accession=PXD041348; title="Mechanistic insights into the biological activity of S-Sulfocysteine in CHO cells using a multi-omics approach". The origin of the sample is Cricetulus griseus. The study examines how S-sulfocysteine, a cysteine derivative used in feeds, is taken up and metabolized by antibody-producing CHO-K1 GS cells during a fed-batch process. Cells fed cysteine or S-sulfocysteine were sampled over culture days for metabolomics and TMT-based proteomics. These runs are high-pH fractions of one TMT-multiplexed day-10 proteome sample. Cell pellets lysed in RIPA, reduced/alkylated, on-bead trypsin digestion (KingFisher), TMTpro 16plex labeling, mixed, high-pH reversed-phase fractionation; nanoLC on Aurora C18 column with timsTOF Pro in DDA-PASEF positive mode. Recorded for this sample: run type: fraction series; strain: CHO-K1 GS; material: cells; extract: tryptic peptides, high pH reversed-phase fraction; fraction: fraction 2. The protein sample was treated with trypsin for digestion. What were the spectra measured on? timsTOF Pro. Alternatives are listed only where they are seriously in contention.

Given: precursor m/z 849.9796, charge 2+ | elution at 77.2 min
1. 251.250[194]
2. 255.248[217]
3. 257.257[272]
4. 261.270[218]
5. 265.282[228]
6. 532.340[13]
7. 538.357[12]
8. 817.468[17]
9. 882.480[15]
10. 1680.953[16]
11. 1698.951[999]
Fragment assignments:
538.357,y2 +SK(tmtpro)
882.480,y5 +QTD
532.340,b2 +(tmtpro)-VQ
817.468,b5 +LGD
1698.951,precursor
Call: (tmtpro)-VQLGDQTDSK(tmtpro)
Assignment confidence: fairly confident, 90%
Other possibilities: -
Matched intensity: 48%
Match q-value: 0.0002
Measured neutral mass: 1697.945 Da